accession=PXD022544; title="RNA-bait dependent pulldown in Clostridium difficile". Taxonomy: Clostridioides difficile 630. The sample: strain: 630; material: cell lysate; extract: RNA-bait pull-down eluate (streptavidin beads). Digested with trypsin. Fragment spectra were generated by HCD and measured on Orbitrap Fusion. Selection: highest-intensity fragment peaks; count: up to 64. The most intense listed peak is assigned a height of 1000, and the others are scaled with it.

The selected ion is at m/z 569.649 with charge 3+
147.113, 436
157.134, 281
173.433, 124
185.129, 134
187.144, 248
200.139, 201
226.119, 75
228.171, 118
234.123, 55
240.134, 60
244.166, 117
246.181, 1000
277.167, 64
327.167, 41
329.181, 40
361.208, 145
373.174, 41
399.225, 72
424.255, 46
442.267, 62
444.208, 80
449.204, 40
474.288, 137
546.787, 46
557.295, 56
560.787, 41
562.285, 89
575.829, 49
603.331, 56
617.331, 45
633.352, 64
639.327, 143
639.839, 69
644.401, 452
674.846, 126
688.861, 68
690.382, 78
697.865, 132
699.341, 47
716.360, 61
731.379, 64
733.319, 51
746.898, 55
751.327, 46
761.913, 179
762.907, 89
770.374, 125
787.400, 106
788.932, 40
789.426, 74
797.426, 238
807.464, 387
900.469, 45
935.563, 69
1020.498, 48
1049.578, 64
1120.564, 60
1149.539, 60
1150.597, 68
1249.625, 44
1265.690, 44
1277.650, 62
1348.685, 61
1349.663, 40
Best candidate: IAKEDTNKYGILDVK (0.99)
Modifications: none; Elemental formula: C76H127N19O25; Monoisotopic mass: 1705.9251 Da; Matched intensity: 65%; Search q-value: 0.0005; Source protein: UTP--glucose-1-phosphate uridylyltransferase (gtaB, Q183E9)
Assignments: 147.113 y1, 157.134 a2, 185.129 b2, 200.139 internal AK, 228.171 y2-H2O, 246.181 y2, 329.181 internal AKE, 361.208 y3, 373.174 internal KED, 399.225 internal GILD, 424.255 b4-H2O, 442.267 b4, 444.208 internal AKED, 474.288 y4, 557.295 b5, 560.787 b10²⁺, 575.829 y10²⁺, 617.331 b11²⁺, 633.352 y11²⁺, 644.401 y6, 688.861 y12-H2O²⁺, 697.865 y12²⁺, 731.379 b13²⁺, 761.913 y13²⁺, 797.426 y14²⁺, 807.464 y7, 900.469 b8, 935.563 y8, 1120.564 b10, 1265.690 y11